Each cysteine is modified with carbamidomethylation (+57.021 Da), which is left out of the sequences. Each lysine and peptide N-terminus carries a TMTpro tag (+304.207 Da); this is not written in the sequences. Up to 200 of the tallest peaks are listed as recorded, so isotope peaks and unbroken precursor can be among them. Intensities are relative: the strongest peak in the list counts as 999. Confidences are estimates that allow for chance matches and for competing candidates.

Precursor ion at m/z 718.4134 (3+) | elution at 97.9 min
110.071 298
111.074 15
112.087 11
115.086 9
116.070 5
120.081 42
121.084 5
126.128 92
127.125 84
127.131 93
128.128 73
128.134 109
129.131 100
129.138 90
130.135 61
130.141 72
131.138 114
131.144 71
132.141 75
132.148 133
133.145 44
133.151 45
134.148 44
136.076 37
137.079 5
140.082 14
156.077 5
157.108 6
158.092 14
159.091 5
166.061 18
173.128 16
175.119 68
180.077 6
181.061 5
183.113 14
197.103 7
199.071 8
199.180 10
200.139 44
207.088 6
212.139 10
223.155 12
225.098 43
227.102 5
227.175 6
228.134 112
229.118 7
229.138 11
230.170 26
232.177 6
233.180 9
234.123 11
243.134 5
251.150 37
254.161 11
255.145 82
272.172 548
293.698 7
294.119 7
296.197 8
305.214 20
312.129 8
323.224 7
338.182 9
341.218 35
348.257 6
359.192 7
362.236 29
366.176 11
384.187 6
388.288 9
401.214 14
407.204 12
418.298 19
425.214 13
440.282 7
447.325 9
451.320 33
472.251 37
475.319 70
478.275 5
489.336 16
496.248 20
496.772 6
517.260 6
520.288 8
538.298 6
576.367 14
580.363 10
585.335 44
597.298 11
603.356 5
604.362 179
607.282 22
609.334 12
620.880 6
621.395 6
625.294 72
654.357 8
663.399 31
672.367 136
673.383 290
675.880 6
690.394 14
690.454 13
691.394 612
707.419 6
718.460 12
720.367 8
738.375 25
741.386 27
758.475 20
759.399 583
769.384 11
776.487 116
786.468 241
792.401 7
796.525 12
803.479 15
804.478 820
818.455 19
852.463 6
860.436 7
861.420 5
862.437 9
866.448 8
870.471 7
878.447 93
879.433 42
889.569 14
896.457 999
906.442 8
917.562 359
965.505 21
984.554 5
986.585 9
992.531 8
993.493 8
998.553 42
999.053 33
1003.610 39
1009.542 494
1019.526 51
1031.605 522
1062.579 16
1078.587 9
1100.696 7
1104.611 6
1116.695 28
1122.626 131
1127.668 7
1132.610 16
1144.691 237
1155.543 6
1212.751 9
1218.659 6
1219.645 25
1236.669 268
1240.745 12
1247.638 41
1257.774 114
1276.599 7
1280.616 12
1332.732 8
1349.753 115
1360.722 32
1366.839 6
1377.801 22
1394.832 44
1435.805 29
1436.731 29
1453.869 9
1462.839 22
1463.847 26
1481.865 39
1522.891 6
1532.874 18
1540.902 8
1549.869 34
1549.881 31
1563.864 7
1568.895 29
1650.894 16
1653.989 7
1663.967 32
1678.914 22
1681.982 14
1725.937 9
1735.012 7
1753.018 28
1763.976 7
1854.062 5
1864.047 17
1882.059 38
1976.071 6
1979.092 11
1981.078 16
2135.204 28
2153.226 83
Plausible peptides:
* GLESIINIIHSSLAEPR, very high, 99%
Chemical formula: C89[13C]7H162N24[15N]2O29 | Mass error: +0.3 ppm | Intensity explained: 88% | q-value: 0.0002 | From protein: Fatty acid synthase (Fasn, P12785) | Protein's organism: Rattus norvegicus | Precursor neutral mass: 2152.218 Da | Residues whose order the peaks leave open: none
Assigned peaks:
y1 +R: 175.119
y2 +P: 272.172
y3 +E: 401.214
y4 +A: 472.251
y5 +L: 585.335
y6 +S: 672.367
y7 +S: 759.399
y8 +H: 896.457
y9 +I: 1009.542
y10 +I: 1122.626
y11 +N: 1236.669
y12 +I: 1349.753
y13 +I: 1462.839
y14 +S: 1549.869
y15 +E: 1678.914
b1 +G: 362.236
b2 +L: 475.319
b3 +E: 604.362
b4 +S: 691.394
b5 +I: 804.478
b6 +I: 917.562
b7 +N: 1031.605
b8 +I: 1144.691
b9 +I: 1257.774
b10 +H: 1394.832
b11 +S: 1481.865
b12 +S: 1568.895
b13 +L: 1681.982
b14 +A: 1753.018
b15 +E: 1882.059
y1-H2O: 157.108
y1-NH3: 158.092
y2-H2O: 254.161
y2-NH3: 255.145
y3-NH3: 384.187
y6-H2O: 654.357
y7-H2O: 741.386
y8-H2O: 878.447
y8-NH3: 879.433
y10-H2O: 1104.611
y11-H2O: 1218.659
y11-NH3: 1219.645
y12-NH3: 1332.732
b4-H2O: 673.383
b5-H2O: 786.468
b8-NH3: 1127.668
b9-NH3: 1240.745
b10-NH3: 1377.801
b11-H2O: 1463.847
b13-H2O: 1663.967
b14-H2O: 1735.012
b15-H2O: 1864.047
a2: 447.325
a3: 576.367
a4: 663.399
a5: 776.487
a6: 889.569
a7: 1003.610
a8: 1116.695
a10: 1366.839
a11: 1453.869
a12: 1540.902
a13: 1653.989
a15: 1854.062
precursor: 2153.226
internal HS-CO: 197.103
internal II-CO: 199.180
internal IN-CO: 200.139
internal HS-H2O: 207.088
internal IH-CO: 223.155
internal HS: 225.098
internal EP: 227.102
internal II: 227.175
internal IN: 228.134
internal LE: 243.134
internal IH: 251.150
internal HSS-H2O: 294.119
internal HSS: 312.129
internal IHS: 338.182
internal IIN: 341.218
internal SSLA: 359.192
internal IHSS: 425.214
internal NIIH: 478.275
imm H: 110.071
imm R-NH3: 112.087
intact tag: 305.214
reporter ion: 126.128
reporter ion: 127.125
reporter ion: 127.131
reporter ion: 128.128
reporter ion: 128.134
reporter ion: 129.131
reporter ion: 129.138
reporter ion: 130.135
reporter ion: 130.141
reporter ion: 131.138
reporter ion: 131.144
reporter ion: 132.141
reporter ion: 132.148
reporter ion: 133.145
reporter ion: 133.151
reporter ion: 134.148
imm H iso1: 111.074
internal IN iso1: 229.138

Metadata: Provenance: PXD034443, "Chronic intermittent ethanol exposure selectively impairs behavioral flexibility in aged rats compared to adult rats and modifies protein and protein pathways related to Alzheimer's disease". The sample material stems from Rattus norvegicus. Conditions of this sample: material: hippocampus; time: young adult (8 weeks old at start); tmt mix: ethanol gavage and water gavage rats; fraction: 24. Proteins were digested with trypsin. Data were collected on Q Exactive HF.